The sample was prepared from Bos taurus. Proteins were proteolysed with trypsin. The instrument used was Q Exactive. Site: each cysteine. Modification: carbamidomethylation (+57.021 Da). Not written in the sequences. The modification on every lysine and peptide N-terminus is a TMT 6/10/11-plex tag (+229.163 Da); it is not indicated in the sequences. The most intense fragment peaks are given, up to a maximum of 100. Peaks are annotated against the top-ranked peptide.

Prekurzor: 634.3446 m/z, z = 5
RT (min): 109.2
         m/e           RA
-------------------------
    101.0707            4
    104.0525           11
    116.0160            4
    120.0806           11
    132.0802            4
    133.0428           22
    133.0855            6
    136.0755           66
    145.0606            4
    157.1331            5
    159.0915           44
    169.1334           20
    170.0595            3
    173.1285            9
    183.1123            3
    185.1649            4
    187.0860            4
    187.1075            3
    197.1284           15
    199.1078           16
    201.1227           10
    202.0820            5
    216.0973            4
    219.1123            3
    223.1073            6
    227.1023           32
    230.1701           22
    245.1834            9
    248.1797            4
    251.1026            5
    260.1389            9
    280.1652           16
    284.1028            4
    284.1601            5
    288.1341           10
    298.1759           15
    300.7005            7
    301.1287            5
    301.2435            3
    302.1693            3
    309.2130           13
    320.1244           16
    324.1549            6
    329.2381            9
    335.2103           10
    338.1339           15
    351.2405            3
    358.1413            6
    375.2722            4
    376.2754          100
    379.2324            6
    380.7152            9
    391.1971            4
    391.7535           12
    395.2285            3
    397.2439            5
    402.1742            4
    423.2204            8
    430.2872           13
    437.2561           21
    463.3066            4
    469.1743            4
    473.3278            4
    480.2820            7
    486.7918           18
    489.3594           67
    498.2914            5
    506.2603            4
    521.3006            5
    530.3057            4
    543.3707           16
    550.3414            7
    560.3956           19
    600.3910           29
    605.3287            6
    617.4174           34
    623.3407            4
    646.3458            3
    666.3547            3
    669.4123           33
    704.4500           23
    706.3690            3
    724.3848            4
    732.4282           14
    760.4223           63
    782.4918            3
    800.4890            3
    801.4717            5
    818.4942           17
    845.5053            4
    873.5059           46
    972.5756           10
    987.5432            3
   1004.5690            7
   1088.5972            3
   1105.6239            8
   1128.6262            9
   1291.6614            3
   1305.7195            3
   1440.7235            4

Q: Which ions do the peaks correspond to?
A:
376.2754 y1
489.3594 y2
245.1834 y2(2+)
560.3956 y3
617.4174 y4
309.2130 y4(2+)
704.4500 y5
818.4942 y6
1004.5690 y7
1105.6239 y8
329.2381 b1
430.2872 b2
543.3707 b3
600.3910 b4
760.4223 b5
873.5059 b6
972.5756 b7
300.7005 y4-NH3(2+)
800.4890 y6-H2O
801.4717 y6-NH3
987.5432 y7-NH3
1088.5972 y8-NH3
1128.6262 b9-H2O
301.2435 a1
732.4282 a5
845.5053 a6
145.0606 int(SG)
169.1334 int(PV-CO)
173.1285 int(VT-CO)
183.1123 int(VT-H2O)
187.1075 int(VS)
197.1284 int(PV)
199.1078 int(PE-CO)
201.1227 int(VT)
202.0820 int(NS)
216.0973 int(SGA)
223.1073 int(SY-CO)
227.1023 int(PE)
251.1026 int(SY)
260.1389 int(TW-CO)
280.1652 int(PVT-H2O)
284.1601 int(TVT-H2O)
288.1341 int(TW)
298.1759 int(PVT)
301.1287 int(WN)
302.1693 int(TVT)
320.1244 int(SSY-H2O)
324.1549 int(PEP)
338.1339 int(SSY)
358.1413 int(MPE)
397.2439 int(PVTV)
402.1742 int(TWN)
423.2204 int(PEPV)
469.1743 int(SSYM)
498.2914 int(PVTVT)
623.3407 int(PEPVTV)
104.0525 imm(M)
133.0428 imm(C(cam))
136.0755 imm(Y)
159.0915 imm(W)
230.1701 tag ion

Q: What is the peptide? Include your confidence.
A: VTLGCLVSSYMPEPVTVTWNSGALK [very high]

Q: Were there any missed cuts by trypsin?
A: None.